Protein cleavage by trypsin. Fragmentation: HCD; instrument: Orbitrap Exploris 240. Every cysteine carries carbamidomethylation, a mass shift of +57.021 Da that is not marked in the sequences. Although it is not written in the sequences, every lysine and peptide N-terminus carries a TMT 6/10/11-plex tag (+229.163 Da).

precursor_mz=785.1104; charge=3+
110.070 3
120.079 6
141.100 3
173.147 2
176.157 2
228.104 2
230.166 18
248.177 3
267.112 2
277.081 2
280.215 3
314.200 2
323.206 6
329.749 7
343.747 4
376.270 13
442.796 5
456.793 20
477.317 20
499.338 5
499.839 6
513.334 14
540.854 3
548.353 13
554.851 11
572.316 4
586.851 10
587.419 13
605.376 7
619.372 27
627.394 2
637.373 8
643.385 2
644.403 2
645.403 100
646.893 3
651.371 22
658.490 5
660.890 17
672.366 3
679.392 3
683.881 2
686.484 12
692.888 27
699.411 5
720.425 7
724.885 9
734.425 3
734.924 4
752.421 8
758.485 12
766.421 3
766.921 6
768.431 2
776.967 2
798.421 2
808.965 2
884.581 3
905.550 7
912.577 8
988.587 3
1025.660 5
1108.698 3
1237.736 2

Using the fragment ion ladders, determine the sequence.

The precursor has m/z 785.1104 and charge 3+, which gives a neutral mass of 2352.309 Da.

Here is the y series, read from the C-terminus and starting from water plus a proton (19.018):
y1 376.270: +357.252 = K(+229.16)
y2 477.317: +101.047 = T
y3 548.353: +71.036 = A
y4 645.403: +97.050 = P
y5 758.485: +113.082 = L/I
y6 905.550: +147.065 = F
Mass difference, last y ion to MH+: 1447.77 = residues left unassigned

For the b series, read from the N-terminus and start from a proton (1.007):
b1 587.419: +586.412 = K(+229.16) with the terminal +229.16
b2 686.484: +99.065 = V
b4 912.577: +226.093 = a gap that may be E + P (this step gives no order)
b5 1025.660: +113.083 = L/I

b 1025.660 plus y 905.550 differs from the neutral mass plus two protons by 423.11 = residues left unassigned

Combined: KV(226.093 Da)L(423.11 Da)FLPATK. These steps give only the mass of each gap. Mass does not tell L from I, so L stands for either.

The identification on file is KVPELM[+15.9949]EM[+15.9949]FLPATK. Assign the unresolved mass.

PE weighs 226.095, for the gap of 226.093.
M[+15.9949]EM[+15.9949] weighs 423.113, for the gap of 423.11.
Its calculated mass is 2352.341 Da, and the precursor gives 2352.309.

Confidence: 0.99
Identified fragments: 645.40 -> y4, 651.37 -> b7^2, 456.79 -> b4^2, 477.32 -> y2, 230.17 -> whole tag, 513.33 -> b5^2, 376.27 -> y1, 548.35 -> y3, 587.42 -> b1, 758.49 -> y5, 686.48 -> b2, 586.85 -> b6^2, 724.89 -> b8^2, 912.58 -> b4, 905.55 -> y6, 120.08 -> imm. F, 323.21 -> y4^2, 658.49 -> a2, 1025.66 -> b5, 343.75 -> b2^2, 1108.70 -> b6-CH4SO, 988.59 -> y7-CH4SO, 884.58 -> a4, 1237.74 -> b7-CH4SO, 277.08 -> internal M[+15.9949]E, 627.39 -> y4-H2O, 314.20 -> y4-H2O^2, 798.42 -> b9^2